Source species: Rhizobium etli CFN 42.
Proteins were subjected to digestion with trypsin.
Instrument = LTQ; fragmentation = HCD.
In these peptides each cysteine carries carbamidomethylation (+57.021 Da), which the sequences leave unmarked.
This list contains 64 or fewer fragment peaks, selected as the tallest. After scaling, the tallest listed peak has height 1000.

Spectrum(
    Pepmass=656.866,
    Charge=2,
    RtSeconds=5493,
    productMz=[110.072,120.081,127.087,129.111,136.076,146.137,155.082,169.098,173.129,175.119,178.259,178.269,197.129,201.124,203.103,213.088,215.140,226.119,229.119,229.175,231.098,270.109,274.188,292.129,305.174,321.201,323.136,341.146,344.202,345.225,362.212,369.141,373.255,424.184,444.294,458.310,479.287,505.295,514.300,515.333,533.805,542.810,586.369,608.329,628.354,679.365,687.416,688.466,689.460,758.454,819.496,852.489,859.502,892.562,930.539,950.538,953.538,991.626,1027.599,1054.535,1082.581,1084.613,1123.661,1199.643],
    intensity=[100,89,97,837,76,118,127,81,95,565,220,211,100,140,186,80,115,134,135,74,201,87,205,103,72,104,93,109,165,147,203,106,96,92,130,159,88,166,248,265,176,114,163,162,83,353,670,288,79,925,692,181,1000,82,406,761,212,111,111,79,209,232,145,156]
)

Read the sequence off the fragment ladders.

With a charge of 2+, the precursor at m/z 656.866 amounts to 1311.717 Da as a neutral molecule.

In the y series, reading runs from the C-terminus and begins at water plus a proton (19.018):
y1 175.119: +156.101 = R
y2 274.188: +99.069 = V
y3 345.225: +71.037 = A
y4 458.310: +113.085 = L/I
y5 586.369: +128.059 = Q
y6 687.416: +101.047 = T
y7 758.454: +71.038 = A
y8 859.502: +101.048 = T
y9 930.539: +71.037 = A
y10 1027.599: +97.060 = P
y11 1084.613: +57.014 = G
y12 1199.643: +115.030 = D
From: last y ion; to: whole peptide (MH+); difference: 113.08 = L/I

The sequence assigned to this spectrum is LDGPATATQLAVR, and its computed mass is 1311.715 Da. These steps cannot tell L from I.

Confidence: 99%
Identified fragments: 175.119 (y(1)) | 274.188 (y(2)) | 345.225 (y(3)) | 458.310 (y(4)) | 586.369 (y(5)) | 687.416 (y(6)) | 758.454 (y(7)) | 859.502 (y(8)) | 930.539 (y(9)) | 1027.599 (y(10)) | 514.300 (y(10)++) | 1084.613 (y(11)) | 542.810 (y(11)++) | 1199.643 (y(12)) | 229.119 (b(2)) | 505.295 (y(10)-H2O++) | 533.805 (y(11)-H2O++) | 201.124 (a(2)) | 127.087 (internal GP-CO) | 155.082 (internal GP) | 169.098 (internal PA) | 226.119 (internal GPA) | 270.109 (internal DGP) | 341.146 (internal DGPA)